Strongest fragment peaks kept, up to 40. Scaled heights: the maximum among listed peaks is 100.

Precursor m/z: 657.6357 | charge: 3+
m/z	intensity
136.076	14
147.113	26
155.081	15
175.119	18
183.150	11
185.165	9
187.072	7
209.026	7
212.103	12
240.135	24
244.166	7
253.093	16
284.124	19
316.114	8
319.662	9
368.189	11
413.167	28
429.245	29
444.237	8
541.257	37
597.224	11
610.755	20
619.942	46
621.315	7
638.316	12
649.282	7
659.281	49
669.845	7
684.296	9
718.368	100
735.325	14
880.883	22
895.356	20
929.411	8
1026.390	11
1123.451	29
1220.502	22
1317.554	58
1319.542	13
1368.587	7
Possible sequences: {"IPGEEKPPPMC[+57.0215]GHC[+57.0215]SFK": "99%"}
Molecular formula: C85H131N23O25S3
Monoisotopic mass: 1969.8849 Da
Precursor mass error: +0.2 ppm
Share of listed intensity explained: 51%
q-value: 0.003
Peak identities:
y1 147.113
a2 183.150
internal PGE 284.124
internal GEE 316.114
internal PGEE 413.167
y10++ 610.755
y16+++ 619.942
internal PGEEKP 638.316
y11++ 659.281
y6 735.325
y15++ 880.883
y7 895.356
y16++ 929.411
y8 1026.390
y9 1123.451
y10 1220.502
y11 1317.554

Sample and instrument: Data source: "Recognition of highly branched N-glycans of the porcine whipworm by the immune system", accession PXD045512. organism=Trichuris suis. Proteins were cut into peptides with trypsin. These spectra were measured on Q Exactive.